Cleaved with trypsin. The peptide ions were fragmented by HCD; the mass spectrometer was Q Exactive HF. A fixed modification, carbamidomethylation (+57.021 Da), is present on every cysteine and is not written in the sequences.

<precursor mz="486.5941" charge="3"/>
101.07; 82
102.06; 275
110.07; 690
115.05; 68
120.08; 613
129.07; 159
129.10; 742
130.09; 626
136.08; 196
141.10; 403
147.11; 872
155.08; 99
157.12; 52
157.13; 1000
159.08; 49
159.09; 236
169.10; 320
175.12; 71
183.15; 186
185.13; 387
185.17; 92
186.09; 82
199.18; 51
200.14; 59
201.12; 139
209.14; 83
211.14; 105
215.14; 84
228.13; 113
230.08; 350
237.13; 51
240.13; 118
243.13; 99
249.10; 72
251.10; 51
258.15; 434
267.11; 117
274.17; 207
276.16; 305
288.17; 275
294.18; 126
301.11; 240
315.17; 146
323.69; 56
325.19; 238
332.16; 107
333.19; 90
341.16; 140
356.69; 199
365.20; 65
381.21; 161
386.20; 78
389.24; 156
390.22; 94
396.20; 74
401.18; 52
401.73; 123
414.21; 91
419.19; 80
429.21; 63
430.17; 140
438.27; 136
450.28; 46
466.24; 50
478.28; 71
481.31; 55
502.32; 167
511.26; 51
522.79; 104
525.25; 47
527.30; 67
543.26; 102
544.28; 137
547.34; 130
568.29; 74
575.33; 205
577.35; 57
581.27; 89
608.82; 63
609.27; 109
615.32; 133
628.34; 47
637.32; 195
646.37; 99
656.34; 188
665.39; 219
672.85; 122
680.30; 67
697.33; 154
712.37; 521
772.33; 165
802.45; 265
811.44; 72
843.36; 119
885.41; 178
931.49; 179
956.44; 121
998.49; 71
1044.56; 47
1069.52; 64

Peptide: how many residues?
13 residues long.

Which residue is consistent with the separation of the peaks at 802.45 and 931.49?
They sit 129.04 apart, and that matches glutamate (E) (residue mass 129.04).

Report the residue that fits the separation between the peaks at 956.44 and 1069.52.
Observed 113.08, residue mass 113.08, matched to leucine or isoleucine (L/I).

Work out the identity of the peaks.
147.11 y1 +K | 276.16 y2 +E | 389.24 y3 +L | 502.32 y4 +L | 665.39 y5 +Y | 333.19 y5++ | 802.45 y6 +H | 401.73 y6++ | 931.49 y7 +E | 466.24 y7++ | 1044.56 y8 +I | 522.79 y8++ | 608.82 y10++ +GD | 637.32 y11++ +G | 672.85 y12++ +A | 185.13 b2 +LA | 956.44 b9 | 1069.52 b10 +L | 656.34 b12++ +LE | 129.10 y1-H2O | 130.09 y1-NH3 | 258.15 y2-H2O | 157.13 a2 | 186.09 int(AGG) | 230.08 int(GGD) | 301.11 int(AGGD) | 414.21 int(HYL) | 430.17 int(EHY) | 527.30 int(HYLL) | 543.26 int(IEHY) | 102.06 imm. E | 110.07 imm. H | 136.08 imm. Y

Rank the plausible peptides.
LAGGDIEHYLLEK
Estimated probability: 99%
Other candidates: none in contention

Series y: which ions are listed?
y1, y2, y3, y4, y5, y6, y7, y8, y10, y11 and y12.

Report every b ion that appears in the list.
b2, b9, b10 and b12.

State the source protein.
Myosin-3 (myo-3, P12844, Caenorhabditis elegans), residues 261 to 273.

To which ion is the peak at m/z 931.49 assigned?
The peak at m/z 931.49 is the ion y7, which here means the last 7 residues (EHYLLEK), charge 1+.